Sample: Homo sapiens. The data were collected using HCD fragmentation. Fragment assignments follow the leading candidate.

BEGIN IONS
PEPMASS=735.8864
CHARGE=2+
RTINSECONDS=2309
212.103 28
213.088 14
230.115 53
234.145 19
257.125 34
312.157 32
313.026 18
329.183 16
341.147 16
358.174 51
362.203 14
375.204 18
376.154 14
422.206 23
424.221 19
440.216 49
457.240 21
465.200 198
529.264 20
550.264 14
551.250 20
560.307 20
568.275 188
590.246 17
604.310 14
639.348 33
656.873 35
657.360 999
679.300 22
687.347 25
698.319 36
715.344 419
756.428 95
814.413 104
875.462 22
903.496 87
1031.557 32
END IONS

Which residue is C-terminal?
Lysine, K.

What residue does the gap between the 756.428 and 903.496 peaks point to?
The peaks are 147.068 apart, matching phenylalanine (F) with residue mass 147.068.

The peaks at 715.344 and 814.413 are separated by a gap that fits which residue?
Delta = 99.069; match: valine (V) (residue mass 99.068).

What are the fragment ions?
212.103 = int TQ-18 | 230.115 = int TQ | 234.145 = y(2) | 257.125 = int QQ | 312.157 = b(3) | 329.183 = y(6)(2+) | 358.174 = int TQQ | 362.203 = y(3) | 375.204 = int QFV | 422.206 = b(4)-18 | 424.221 = int PPTQ | 440.216 = b(4) | 457.240 = int VTQQ | 550.264 = b(5)-18 | 551.250 = b(5)-17 | 560.307 = y(5) | 568.275 = b(5) | 639.348 = y(6)-18 | 657.360 = y(6) | 687.347 = a(6) | 698.319 = b(6)-17 | 715.344 = b(6) | 756.428 = y(7) | 814.413 = b(7) | 903.496 = y(8) | 1031.557 = y(9)

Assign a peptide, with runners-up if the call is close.
[Gln->pyro-Glu]-QVTQQFVPPTQSK
Match confidence: secure

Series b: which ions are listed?
b3, b4, b5, b6 and b7.

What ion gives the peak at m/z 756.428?
The annotation at m/z 756.428 is y(7), which stands for the last 7 residues (VPPTQSK), charge 1+.